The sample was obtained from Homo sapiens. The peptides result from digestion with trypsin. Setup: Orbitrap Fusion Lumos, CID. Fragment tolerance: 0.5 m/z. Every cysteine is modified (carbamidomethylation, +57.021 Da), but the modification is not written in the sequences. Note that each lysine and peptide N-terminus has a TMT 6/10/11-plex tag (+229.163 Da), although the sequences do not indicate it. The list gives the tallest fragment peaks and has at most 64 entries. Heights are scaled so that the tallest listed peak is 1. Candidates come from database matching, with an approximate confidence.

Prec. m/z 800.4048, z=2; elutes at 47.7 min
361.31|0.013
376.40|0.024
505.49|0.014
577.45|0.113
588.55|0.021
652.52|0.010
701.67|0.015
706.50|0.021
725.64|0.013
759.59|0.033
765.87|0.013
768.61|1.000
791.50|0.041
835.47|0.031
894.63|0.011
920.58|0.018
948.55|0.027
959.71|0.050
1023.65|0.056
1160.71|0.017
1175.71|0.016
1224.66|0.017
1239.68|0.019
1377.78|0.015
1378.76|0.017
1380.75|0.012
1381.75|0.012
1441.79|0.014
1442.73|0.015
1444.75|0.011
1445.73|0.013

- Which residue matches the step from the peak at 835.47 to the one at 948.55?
  Between the peaks lies a gap of 113.08, matching leucine or isoleucine (L/I), for which the residue mass is 113.08.

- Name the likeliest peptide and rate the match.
  MTDEEIM[+15.9949]EK
Conf.: 99%
Close rivals: -

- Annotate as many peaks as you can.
  b1 (361.31); y1 (376.40); b3 (577.45); b4 (706.50); precursor-H2O²⁺ (791.50); b5 (835.47); b6 (948.55); y6 (1023.65); b8 (1224.66)

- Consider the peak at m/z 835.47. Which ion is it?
  m/z 835.47: b5, the first 5 residues (MTDEE), charge 1+.

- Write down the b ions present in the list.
  b1, b3, b4, b5, b6 and b8.

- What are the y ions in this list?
  y1 and y6.